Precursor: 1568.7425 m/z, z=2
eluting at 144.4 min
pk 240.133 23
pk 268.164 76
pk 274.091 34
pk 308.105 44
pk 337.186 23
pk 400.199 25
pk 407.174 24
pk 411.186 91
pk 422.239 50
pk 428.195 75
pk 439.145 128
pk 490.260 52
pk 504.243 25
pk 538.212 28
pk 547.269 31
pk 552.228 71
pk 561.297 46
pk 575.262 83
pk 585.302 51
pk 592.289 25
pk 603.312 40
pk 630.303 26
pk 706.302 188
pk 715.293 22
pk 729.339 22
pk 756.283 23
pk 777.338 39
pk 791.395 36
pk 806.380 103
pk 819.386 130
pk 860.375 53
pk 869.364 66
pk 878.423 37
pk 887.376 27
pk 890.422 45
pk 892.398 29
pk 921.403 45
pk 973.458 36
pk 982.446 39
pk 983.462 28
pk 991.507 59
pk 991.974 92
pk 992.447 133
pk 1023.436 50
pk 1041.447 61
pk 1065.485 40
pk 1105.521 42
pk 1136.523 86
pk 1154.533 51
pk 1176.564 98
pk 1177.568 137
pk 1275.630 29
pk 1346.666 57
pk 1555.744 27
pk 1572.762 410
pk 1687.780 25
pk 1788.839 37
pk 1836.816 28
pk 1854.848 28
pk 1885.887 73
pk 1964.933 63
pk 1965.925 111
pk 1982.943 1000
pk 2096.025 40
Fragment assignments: y4 = 490.260, y5 +A = 561.297, y7 +NM = 806.380, y8 +D = 921.403, y9 +A = 992.447, y10 +I = 1105.521, y11 +A = 1176.564, y12 +V = 1275.630, y13 +A = 1346.666, y15 +PE = 1572.762, y16 +D = 1687.780, y17 +T = 1788.839, y18 +P = 1885.887, y19 +P = 1982.943, y19²⁺ = 991.974, y20 +I = 2096.025, b5 = 504.243, b6 +V = 603.312, b9 +C[+57.0215]FM = 1041.447, b10 +I = 1154.533, y15-NH3 = 1555.744, y19-H2O = 1964.933, y19-NH3 = 1965.925, y19-NH3²⁺ = 983.462, b6-H2O = 585.302, b8-H2O = 892.398, b9-H2O = 1023.436, b10-H2O = 1136.523, internal APA = 240.133, internal PAV = 268.164, internal C[+57.0215]F = 308.105, internal VC[+57.0215]F = 407.174, internal PPTD = 411.186, internal PAVC[+57.0215] = 428.195, internal C[+57.0215]FM = 439.145, internal VC[+57.0215]FM = 538.212, internal C[+57.0215]FMI = 552.228, internal PAVC[+57.0215]F = 575.262, internal PAVC[+57.0215]FM = 706.302, y11 iso1 = 1177.568
Best candidate: YTAPAVC[+57.0215]FMIPPTDPEAVAIADNMASQQK
Match probability: 99%
Alternatives: none found
Molecular formula: C137H214N34O44S3
Calculated monoisotopic mass: 3135.4715 Da
Error: -0.3 ppm
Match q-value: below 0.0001
Protein's organism: Sparus aurata
Observed mass: 3135.470 Da

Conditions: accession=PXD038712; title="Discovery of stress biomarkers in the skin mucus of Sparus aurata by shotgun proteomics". Sampled organism(s): Sparus aurata. Conditions of this sample: material: skin mucus; treatment: hypoxia. Protease for the digest: trypsin. MS used: Q Exactive.